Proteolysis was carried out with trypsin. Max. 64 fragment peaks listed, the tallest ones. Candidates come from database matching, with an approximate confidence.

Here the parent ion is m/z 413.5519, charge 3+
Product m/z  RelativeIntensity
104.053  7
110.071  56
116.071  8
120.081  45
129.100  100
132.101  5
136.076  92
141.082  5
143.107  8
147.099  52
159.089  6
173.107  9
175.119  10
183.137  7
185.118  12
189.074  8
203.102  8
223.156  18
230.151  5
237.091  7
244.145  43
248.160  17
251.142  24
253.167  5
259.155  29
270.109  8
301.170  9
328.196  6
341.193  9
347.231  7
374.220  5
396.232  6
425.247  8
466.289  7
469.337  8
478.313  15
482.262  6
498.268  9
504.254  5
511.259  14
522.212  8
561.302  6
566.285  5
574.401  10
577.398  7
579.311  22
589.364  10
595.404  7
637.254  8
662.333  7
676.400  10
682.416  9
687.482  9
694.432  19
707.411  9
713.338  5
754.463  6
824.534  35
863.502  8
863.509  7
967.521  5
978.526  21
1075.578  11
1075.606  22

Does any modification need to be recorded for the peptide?
The answer is no.

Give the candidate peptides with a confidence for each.
YPDGVKPTSFK
ID confidence: 0.99

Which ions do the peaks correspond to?
482.262,y4
579.311,y5 +P
707.411,y6 +K
863.502,y8 +GV
978.526,y9 +D
1075.578,y10 +P
561.302,y5-18
270.109,internal PDG
120.081,immonium F
136.076,immonium Y

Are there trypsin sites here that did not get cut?
Missed cleavages: none.

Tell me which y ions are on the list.
y4, y5, y6, y8, y9 and y10.

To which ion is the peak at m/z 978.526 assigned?
Assignment for m/z 978.526: y9, i.e. the last 9 residues (DGVKPTSFK), charge 1+.

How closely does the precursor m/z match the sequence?
Error in ppm: -0.3 (calculated m/z 413.5520).